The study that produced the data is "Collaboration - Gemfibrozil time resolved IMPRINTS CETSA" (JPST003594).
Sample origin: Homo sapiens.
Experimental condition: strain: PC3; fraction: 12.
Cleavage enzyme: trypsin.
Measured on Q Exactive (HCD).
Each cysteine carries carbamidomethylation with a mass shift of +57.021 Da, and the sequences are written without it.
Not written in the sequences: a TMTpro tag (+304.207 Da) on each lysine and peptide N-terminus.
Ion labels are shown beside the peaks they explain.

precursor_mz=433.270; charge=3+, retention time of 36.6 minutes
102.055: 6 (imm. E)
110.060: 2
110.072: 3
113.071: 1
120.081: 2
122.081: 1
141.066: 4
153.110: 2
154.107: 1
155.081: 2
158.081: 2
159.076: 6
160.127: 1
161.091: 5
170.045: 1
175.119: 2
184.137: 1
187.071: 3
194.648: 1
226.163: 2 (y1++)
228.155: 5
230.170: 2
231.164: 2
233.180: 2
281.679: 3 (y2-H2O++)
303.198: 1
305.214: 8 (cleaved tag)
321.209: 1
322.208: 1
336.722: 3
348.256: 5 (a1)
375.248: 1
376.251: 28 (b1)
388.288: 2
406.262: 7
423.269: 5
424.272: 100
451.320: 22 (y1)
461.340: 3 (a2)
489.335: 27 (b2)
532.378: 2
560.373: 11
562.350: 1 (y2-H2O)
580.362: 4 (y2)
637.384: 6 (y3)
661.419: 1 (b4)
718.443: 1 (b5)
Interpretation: ALTAGEK
Match probability: 95%
Modifications: only the fixed ones; Chemical formula: C45[13C]14H102N10[15N]4O17; Calculated monoisotopic mass: 1296.7898 Da; Bonds covered: 5 of 6; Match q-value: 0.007; Measured neutral mass: 1296.788 Da